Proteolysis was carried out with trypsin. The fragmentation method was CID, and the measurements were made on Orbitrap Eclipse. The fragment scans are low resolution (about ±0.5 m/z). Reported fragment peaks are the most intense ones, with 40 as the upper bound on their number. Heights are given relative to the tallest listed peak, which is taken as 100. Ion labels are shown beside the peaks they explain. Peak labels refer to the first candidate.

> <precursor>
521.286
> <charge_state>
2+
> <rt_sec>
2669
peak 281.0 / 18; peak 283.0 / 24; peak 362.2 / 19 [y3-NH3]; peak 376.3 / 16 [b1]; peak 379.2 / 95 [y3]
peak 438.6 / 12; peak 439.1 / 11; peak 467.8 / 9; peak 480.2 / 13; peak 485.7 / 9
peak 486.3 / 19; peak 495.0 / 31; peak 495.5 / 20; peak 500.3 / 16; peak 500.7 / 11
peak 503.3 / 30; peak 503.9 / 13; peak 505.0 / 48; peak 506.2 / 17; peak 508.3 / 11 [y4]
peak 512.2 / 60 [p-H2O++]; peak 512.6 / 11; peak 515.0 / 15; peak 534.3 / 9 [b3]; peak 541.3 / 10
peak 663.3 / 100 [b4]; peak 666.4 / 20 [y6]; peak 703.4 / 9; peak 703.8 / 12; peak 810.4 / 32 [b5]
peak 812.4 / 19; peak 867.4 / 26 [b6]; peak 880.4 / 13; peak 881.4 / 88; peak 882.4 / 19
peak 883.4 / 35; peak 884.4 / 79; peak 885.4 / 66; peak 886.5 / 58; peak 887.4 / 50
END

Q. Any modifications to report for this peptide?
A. Yes: a TMTpro tag on the N-terminus.

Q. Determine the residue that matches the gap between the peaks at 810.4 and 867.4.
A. Peak-to-peak difference 57.0; matches glycine (G), residue mass 57.0.

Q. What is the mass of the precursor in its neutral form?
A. The value is 1040.557 Da, the product of (m/z − 1.00728) and 2.

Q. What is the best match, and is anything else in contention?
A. (tmtpro)-AASEFGR
How sure: 0.98

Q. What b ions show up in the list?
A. b1, b3, b4, b5 and b6.

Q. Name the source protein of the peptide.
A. UDP-N-acetylglucosamine--N-acetylmuramyl-(pentapeptide) pyrophosphoryl-undecaprenol N-acetylglucosamine transferase (murG, A0A291Q647), residues 337 to 343.

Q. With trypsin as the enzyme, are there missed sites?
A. Missed sites: 0.

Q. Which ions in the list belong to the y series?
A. y3, y4 and y6.